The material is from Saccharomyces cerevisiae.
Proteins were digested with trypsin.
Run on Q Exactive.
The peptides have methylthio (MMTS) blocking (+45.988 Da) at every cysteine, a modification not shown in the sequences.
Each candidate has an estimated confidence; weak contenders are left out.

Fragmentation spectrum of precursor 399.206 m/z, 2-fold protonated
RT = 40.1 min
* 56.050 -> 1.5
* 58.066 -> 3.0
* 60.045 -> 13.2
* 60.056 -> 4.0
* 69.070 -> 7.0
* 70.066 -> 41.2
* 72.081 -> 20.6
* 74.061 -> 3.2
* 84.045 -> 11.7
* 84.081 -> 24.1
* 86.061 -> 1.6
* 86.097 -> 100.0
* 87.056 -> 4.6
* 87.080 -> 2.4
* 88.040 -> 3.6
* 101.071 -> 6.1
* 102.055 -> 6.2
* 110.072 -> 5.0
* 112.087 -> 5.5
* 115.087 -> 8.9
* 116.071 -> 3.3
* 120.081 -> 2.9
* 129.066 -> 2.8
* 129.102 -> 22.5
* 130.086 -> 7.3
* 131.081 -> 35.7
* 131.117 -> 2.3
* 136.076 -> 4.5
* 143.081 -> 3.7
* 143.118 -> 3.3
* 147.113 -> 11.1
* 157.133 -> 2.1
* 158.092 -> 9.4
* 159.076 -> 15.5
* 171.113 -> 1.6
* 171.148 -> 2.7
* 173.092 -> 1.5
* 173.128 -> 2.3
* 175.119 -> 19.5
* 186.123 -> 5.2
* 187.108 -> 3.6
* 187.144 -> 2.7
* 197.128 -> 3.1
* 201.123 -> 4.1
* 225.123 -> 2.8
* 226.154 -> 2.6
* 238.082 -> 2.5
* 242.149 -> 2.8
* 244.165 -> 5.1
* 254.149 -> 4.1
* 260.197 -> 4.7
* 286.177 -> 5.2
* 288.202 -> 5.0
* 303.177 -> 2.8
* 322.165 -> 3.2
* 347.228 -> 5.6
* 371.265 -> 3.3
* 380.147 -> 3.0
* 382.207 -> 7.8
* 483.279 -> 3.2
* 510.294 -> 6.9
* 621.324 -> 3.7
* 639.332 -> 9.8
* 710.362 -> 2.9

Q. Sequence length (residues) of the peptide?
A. 7 residues in total.

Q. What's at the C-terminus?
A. Lysine [K].

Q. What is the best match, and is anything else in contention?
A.
1. SAEYSLK (prob. 0.99)

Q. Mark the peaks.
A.
- a1, 60.045
- immonium E-H2O, 84.045
- immonium K-NH3, 84.081
- immonium L/I, 86.097
- immonium E, 102.055
- y1-H2O, 129.102
- y1-NH3, 130.086
- a2, 131.081
- immonium Y, 136.076
- y1, 147.113
- b2, 159.076
- internal SL-CO, 173.128
- internal SL, 201.123
- y2, 260.197
- y3, 347.228
- internal EYS, 380.147
- y4, 510.294
- y5-H2O, 621.324
- y5, 639.332
- y6, 710.362

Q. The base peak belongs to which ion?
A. The signal at m/z 86.097 corresponds to immonium L/I, namely the immonium ion of leucine or isoleucine.

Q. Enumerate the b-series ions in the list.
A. b2.